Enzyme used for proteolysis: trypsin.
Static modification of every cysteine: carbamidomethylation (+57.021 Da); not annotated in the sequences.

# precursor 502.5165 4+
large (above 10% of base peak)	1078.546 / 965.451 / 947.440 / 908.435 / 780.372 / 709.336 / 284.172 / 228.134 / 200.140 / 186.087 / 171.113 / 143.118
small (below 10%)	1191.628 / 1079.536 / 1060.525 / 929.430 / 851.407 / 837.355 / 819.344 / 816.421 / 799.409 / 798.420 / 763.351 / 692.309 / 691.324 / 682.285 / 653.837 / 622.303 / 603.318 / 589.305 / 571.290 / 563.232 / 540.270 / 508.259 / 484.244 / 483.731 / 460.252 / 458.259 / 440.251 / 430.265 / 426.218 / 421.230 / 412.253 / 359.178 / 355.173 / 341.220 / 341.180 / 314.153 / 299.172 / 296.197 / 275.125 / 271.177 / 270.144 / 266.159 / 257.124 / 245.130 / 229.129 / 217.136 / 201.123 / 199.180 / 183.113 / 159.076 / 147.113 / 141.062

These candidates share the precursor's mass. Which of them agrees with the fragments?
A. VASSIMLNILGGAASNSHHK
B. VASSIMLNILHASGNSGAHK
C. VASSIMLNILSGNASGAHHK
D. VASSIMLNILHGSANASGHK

Option A: VASSIMLNILGGAASNSHHK.

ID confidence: 0.99
Peak assignments:
| m/z | ion |
|---|---|
| 143.118 | a2 |
| 147.113 | y1 |
| 159.076 | int. AS |
| 171.113 | b2 |
| 183.113 | int. SI-H2O |
| 186.087 | int. GGA |
| 200.140 | int. LN-CO |
| 201.123 | int. SI |
| 217.136 | int. IM-CO |
| 228.134 | int. LN |
| 245.130 | int. IM |
| 257.124 | int. GGAA |
| 266.159 | y2-H2O |
| 275.125 | int. HH |
| 284.172 | y2 |
| 299.172 | int. LGGA |
| 341.220 | int. LNI |
| 355.173 | y6++ |
| 421.230 | y3 |
| 430.265 | a5 |
| 440.251 | b5-H2O |
| 458.259 | b5 |
| 508.259 | y4 |
| 571.290 | b6-H2O |
| 589.305 | b6 |
| 622.303 | y5 |
| 691.324 | y6-H2O |
| 692.309 | y6-NH3 |
| 709.336 | y6 |
| 763.351 | y7-NH3 |
| 780.372 | y7 |
| 798.420 | b8-H2O |
| 799.409 | b8-NH3 |
| 816.421 | b8 |
| 851.407 | y8 |
| 908.435 | y9 |
| 947.440 | y10-H2O |
| 965.451 | y10 |
| 1060.525 | y11-H2O |
| 1078.546 | y11 |
| 1191.628 | y12 |